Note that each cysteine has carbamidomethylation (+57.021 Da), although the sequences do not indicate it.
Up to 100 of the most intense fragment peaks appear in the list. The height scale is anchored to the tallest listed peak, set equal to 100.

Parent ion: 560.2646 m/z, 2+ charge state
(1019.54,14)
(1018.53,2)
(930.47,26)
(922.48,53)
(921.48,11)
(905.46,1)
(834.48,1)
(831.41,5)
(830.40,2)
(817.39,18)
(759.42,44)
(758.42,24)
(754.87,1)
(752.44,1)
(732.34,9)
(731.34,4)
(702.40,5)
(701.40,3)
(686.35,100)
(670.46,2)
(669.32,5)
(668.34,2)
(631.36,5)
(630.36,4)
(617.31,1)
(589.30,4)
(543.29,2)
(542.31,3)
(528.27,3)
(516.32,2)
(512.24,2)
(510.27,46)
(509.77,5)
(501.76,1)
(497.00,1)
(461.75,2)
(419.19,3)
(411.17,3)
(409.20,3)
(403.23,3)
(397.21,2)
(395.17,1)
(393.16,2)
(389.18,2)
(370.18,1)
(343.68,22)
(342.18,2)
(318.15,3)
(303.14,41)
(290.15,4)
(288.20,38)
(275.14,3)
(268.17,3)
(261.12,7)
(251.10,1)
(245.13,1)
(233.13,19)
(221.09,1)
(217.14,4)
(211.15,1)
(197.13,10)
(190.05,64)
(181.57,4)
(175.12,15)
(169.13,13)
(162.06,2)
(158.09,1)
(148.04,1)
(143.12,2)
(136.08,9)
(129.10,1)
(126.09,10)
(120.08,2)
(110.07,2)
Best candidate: (ac)-M(ox)LMPK(ac)EDR (prob. 0.99)
Chemical formula: C46H78N12O16S2
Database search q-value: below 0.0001
Protein: Small ribosomal subunit protein eS10A (RPS10A, Q08745)
Species: Saccharomyces cerevisiae
Order taken from the database: none
Peak assignments:
* 175.12 = y1
* 290.15 = y2
* 419.19 = y3
* 589.30 = y4
* 686.35 = y5
* 343.68 = y5²⁺
* 817.39 = y6
* 409.20 = y6²⁺
* 930.47 = y7
* 190.05 = b1
* 303.14 = b2
* 158.09 = y1-NH3
* 668.34 = y5-H2O
* 669.32 = y5-NH3
* 370.18 = b3-CH4SO
* 162.06 = a1
* 275.14 = a2
* 528.27 = precursor-CH4SO²⁺
* 217.14 = internal LM-CO
* 245.13 = internal LM
* 268.17 = internal PK(ac)
* 342.18 = internal LMP
* 397.21 = internal PK(ac)E
* 512.24 = internal PK(ac)ED
* 126.09 = Imm-K(ac)-NH3
* 143.12 = Imm-K(ac)
Another precursor seems to contribute: VPYGANIDIR [z=2] - b2 197.13, y2 288.20, y3 403.23, y4 516.32, y5 630.36, y6 701.40, y7 758.42, b8 830.40, y8 921.48, y9 1018.53

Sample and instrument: Source organism: Saccharomyces cerevisiae. Sample conditions: material: cells; medium: medium lacking leucine and uracil. Digestion enzyme: trypsin. Fragmentation was carried out by HCD, with Orbitrap Eclipse as the instrument.